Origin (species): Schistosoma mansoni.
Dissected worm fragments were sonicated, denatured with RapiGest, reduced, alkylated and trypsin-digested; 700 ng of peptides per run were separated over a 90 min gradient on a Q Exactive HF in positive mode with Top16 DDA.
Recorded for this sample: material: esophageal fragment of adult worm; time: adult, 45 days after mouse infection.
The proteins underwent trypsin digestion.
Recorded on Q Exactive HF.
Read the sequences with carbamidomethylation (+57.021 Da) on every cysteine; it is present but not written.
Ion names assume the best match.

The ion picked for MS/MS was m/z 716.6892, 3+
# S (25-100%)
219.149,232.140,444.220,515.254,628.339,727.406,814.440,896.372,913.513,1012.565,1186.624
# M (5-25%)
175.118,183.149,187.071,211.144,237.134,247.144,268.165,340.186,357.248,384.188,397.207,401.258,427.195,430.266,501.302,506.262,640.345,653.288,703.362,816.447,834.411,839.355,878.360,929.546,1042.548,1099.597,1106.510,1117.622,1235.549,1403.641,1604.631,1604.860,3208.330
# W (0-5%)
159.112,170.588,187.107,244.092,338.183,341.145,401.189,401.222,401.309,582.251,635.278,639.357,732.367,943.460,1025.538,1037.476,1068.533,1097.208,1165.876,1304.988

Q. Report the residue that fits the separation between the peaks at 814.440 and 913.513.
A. Spacing 99.073 -> valine (V), residue mass 99.068.

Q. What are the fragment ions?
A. 159.11: VS-CO internal; 175.12: y1; 183.15: PL-CO internal; 187.07: DA internal; 187.11: VS internal; 211.14: PL internal; 232.14: y2; 237.13: b2; 244.09: DAG internal; 268.17: GPL internal; 338.18: b3; 340.19: PLE internal; 341.15: GEGP internal; 397.21: EGPL internal; 427.20: y4-NH3; 444.22: y4; 515.25: y5; 582.25: b5; 628.34: y6; 635.28: b6-H2O; 653.29: b6; 727.41: y7; 814.44: y8; 839.36: b8; 878.36: b9-H2O; 896.37: b9; 913.51: y9; 1042.55: y10; 1106.51: b11; 1235.55: b12; 1403.64: b14-H2O

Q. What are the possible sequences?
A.
- VHTEDAGEGPLEVSVIAPDGR (99%)

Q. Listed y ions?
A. y1, y2, y4, y5, y6, y7, y8, y9 and y10.

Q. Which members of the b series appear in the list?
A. b2, b3, b5, b6, b8, b9, b11 and b12.

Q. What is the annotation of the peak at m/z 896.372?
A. The ion b9 accounts for m/z 896.372: the first 9 residues (VHTEDAGEG), charge 1+.